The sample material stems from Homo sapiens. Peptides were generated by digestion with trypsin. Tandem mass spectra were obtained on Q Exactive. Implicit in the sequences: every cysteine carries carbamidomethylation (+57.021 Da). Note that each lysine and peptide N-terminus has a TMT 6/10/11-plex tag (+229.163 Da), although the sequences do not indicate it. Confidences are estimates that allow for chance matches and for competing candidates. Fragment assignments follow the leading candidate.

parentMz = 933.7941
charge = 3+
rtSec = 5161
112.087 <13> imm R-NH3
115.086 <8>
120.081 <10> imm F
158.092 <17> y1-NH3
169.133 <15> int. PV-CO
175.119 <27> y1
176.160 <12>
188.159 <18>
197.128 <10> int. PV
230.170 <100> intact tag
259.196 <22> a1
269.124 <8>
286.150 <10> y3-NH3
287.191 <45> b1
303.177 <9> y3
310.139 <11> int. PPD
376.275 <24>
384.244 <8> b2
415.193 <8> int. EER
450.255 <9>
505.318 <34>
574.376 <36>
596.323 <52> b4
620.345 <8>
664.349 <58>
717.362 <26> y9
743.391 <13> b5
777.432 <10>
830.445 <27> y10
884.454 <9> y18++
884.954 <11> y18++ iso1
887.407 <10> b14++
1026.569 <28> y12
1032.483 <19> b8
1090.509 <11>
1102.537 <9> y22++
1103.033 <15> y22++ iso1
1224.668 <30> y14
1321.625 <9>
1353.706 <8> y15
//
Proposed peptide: GPPDFSSDEEREPTPVLGSGAAAAGR (good)
Modified residues: only the fixed ones; Formula: C116[13C]4H188N33[15N]O43; Error: -2.5 ppm; Intensity explained: 70%; Bonds covered: 12 of 25; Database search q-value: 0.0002; Neutral mass: 2798.360 Da